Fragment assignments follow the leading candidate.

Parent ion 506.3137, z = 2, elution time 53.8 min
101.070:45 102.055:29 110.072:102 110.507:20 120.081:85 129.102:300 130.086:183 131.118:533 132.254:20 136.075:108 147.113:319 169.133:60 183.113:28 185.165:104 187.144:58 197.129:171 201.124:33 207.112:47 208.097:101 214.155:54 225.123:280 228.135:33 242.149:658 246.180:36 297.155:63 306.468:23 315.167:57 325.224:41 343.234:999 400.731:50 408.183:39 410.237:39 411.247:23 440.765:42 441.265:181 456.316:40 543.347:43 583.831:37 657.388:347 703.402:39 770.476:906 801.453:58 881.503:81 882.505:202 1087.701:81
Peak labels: y3+ (343.234) | y7+ (770.476) | b2+ (242.149) | y6+ (657.388) | y1+ (147.113) | y1-H2O+ (129.102) | b2-NH3+ (225.123) | y1-NH3+ (130.086) | int(PV) (197.129) | y8-NH3+ (881.503) | int(INS-H2O) (297.155) | int(PV-CO) (169.133) | int(INS) (315.167) | a2+ (214.155) | Q immonium (101.070) | y5+ (543.347) | y8-H2O++ (440.765) | y3-H2O+ (325.224) | y4+ (456.316) | y2+ (246.180) | int(IN) (228.135) | int(SL) (201.124) | int(SL-H2O) (183.113)
Best match: LQINSLPVK [confident]
Modified residues: none
Calculated mass: 1010.6124 Da
Precursor error: +0.4 ppm

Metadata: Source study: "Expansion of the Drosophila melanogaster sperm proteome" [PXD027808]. Organism: Drosophila melanogaster. The sample: strain: w1118; material: sperm from seminal vesicles; time: 7 days old; medium: cornmeal medium. Proteins were digested with trypsin. The data come from Q Exactive.